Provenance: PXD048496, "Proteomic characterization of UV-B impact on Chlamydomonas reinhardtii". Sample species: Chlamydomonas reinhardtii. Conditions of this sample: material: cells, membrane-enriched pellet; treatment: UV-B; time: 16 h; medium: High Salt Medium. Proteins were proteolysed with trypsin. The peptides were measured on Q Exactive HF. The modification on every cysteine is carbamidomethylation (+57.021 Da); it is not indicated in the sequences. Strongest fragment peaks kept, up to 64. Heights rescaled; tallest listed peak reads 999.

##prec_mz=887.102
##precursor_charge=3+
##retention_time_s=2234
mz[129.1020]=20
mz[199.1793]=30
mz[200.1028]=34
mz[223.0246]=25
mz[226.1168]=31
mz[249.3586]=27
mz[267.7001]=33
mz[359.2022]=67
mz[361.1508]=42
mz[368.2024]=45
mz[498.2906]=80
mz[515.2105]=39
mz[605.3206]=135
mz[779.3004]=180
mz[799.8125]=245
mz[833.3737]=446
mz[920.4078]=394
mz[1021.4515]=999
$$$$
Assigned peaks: 359.2022 y3; 833.3737 y8; 920.4078 y9; 1021.4515 y10; 605.3206 b5; 199.1793 a2; 226.1168 int. PQ
Interpretation: LINYTPQQGPINEAVTSSNASDSPR, probability 0.60; alternatively something else, probability 0.40